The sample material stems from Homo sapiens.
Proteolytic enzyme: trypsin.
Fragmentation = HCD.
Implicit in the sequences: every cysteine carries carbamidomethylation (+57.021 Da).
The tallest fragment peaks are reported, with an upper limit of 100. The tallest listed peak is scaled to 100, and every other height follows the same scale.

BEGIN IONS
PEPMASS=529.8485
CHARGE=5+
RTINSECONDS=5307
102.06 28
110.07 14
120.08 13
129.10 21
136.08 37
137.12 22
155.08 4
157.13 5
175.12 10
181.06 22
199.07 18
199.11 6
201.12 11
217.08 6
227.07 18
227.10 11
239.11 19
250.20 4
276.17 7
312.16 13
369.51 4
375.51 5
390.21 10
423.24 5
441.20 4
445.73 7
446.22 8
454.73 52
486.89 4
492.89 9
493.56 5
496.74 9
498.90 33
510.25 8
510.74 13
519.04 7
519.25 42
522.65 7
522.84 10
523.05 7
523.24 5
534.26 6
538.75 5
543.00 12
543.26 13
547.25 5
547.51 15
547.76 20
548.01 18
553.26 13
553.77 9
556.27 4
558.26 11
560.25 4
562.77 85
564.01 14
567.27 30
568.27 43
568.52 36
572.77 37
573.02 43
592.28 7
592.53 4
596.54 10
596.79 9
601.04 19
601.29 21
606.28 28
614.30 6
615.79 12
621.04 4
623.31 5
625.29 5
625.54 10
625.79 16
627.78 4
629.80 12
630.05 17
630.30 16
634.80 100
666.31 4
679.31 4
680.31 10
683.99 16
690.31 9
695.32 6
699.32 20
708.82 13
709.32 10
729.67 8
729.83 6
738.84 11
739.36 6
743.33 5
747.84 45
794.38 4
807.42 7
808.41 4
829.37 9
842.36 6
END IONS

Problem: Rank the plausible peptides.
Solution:
1. EDITHTYKYPEGSSEEREAFTR (0.99)

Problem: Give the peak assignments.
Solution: 102.06 a1, 110.07 imm. H, 120.08 imm. F, 136.08 imm. Y, 175.12 y1, 199.11 int. PE-CO, 217.08 a2, 227.07 b2-H2O, 227.10 int. PE, 239.11 int. TH, 276.17 y2, 375.51 y9^3+, 390.21 y6^2+, 423.24 y3, 441.20 b4-H2O, 445.73 y7-H2O^2+, 446.22 y7-NH3^2+, 454.73 y7^2+, 498.90 y13^3+, 510.25 y8-H2O^2+, 510.74 y8-NH3^2+, 519.25 y8^2+, 553.26 y14^3+, 556.27 int. TYKY, 562.77 y9^2+, 567.27 b9-H2O^2+, 606.28 y10^2+, 615.79 b10-H2O^2+, 623.31 y5, 625.79 y11-H2O^2+, 634.80 y11^2+, 679.31 b6-H2O, 680.31 b11-H2O^2+, 683.99 y17^3+, 690.31 y12-H2O^2+, 699.32 y12^2+, 708.82 b12-H2O^2+, 709.32 b12-NH3^2+, 729.67 y18^3+, 738.84 y13-H2O^2+, 747.84 y13^2+, 829.37 y14^2+, 842.36 b7-H2O

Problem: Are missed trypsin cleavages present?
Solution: 2, on the C-terminal side of K8 and R17.

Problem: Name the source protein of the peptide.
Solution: Protein-glutamine gamma-glutamyltransferase 2 (TGM2, P21980), residues 437 to 458.

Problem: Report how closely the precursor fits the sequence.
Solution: Theoretical m/z 529.8481; mass error +0.7 ppm.

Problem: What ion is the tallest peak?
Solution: At m/z 634.80 the ion is y11^2+, which denotes the last 11 residues (GSSEEREAFTR), charge 2+.